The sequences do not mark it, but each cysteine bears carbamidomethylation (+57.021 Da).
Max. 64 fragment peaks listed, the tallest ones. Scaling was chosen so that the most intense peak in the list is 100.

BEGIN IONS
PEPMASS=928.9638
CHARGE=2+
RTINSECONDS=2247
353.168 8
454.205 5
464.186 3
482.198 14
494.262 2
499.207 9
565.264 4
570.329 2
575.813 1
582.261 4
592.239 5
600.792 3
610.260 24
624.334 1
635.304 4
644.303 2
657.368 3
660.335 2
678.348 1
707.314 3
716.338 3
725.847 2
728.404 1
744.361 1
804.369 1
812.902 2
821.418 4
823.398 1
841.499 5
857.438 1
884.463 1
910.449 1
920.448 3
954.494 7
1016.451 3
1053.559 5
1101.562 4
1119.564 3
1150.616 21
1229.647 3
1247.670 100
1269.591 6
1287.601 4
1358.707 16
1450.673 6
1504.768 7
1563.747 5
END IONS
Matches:
1. GSAHEQPPPDLASYLFK (confident, 99%)
PTMs: none
Calculated mass: 1855.9105 Da
Precursor mass error: +1.4 ppm
Explained intensity: 85%
Cleavages seen: 12 of 16
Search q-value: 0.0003
Residues the ladder does not order: G1-A3, P9-D10, F16-K17
Fragment matches: 454.205 a5 | 464.186 b5-H2O | 482.198 b5 | 494.262 internal PPDLA | 565.264 b11++ | 570.329 y4 | 575.813 y10++ | 582.261 a6 | 592.239 b6-H2O | 600.792 b12++ | 610.260 b6 | 624.334 y11++ | 635.304 b13-H2O++ | 644.303 b13++ | 657.368 y5 | 707.314 b7 | 725.847 b14++ | 728.404 y6 | 744.361 y13-NH3++ | 804.369 b8 | 812.902 y14-NH3++ | 821.418 y14++ | 920.448 precursor-NH3++ | 1016.451 b10 | 1053.559 y9 | 1150.616 y10 | 1229.647 y11-H2O | 1247.670 y11 | 1269.591 b13-H2O | 1287.601 b13 | 1358.707 y12-NH3 | 1450.673 b14 | 1504.768 y13 | 1563.747 b15

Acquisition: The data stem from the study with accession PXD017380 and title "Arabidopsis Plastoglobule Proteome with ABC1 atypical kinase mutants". Sample source (organism): Arabidopsis thaliana. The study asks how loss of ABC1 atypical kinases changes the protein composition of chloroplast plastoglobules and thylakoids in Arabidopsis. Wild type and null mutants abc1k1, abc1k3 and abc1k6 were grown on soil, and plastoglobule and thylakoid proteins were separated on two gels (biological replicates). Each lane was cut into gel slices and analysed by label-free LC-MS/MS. Protease for the digest: trypsin. Instrument used: Q Exactive.